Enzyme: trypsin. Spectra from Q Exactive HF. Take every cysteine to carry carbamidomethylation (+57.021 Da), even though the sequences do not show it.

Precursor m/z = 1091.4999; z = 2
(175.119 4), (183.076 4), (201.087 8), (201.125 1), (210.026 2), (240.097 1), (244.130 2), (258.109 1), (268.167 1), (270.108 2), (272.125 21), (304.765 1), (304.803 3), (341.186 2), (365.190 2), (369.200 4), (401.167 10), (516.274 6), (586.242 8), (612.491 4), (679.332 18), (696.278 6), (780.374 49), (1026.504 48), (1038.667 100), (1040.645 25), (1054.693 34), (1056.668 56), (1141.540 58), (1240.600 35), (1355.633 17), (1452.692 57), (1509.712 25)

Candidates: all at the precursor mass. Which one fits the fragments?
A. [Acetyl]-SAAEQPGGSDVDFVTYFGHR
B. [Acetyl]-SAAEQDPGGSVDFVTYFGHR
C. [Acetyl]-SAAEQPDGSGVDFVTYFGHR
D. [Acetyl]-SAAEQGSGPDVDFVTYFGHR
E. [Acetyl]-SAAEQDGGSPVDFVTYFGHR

Answer: D

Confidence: near certain
Assignments: 1141.540 y9, 1452.692 y12, 780.374 y6, 1026.504 y8, 1240.600 y10, 1509.712 y13, 272.125 b3, 679.332 y5, 1355.633 y11, 401.167 b4, 586.242 b6, 201.087 b2, 516.274 y4, 183.076 b2-H2O, 175.119 y1, 369.200 y3, 244.130 a3, 270.108 internal GPD, 240.097 internal EQ-H2O, 258.109 internal EQ, 201.125 internal VT